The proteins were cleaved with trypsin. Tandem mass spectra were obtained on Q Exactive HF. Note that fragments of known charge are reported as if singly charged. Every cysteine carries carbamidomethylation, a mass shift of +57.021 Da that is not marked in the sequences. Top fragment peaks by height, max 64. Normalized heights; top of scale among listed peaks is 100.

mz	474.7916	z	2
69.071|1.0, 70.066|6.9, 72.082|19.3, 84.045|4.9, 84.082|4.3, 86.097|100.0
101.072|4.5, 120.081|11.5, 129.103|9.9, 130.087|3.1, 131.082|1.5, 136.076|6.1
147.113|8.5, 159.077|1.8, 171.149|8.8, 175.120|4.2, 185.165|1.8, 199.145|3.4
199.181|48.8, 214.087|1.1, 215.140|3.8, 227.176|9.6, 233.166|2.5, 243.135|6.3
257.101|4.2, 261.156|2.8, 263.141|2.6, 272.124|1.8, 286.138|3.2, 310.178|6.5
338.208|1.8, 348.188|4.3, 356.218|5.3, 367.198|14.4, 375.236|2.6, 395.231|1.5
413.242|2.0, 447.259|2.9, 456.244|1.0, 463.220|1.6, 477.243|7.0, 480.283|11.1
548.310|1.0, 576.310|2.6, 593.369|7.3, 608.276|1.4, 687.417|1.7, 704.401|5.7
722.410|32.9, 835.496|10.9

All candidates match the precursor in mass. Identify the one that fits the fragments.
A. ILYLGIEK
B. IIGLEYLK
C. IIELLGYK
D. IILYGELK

The answer is C, IIELLGYK.

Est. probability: 0.99
Explained peaks:
ion	m/z
y1	147.113
y2	310.178
y3	367.198
y4	480.283
y5	593.369
y6	722.410
y7	835.496
b2	227.176
b3	356.218
y1-18	129.103
y1-17	130.087
y6-18	704.401
b3-18	338.208
a2	199.181
internal IE-28	215.140
internal IE	243.135
internal ELLG	413.242
internal LLGY	447.259
imm(E-18)	84.045
imm(K-17)	84.082
imm(L/I)	86.097
imm(Y)	136.076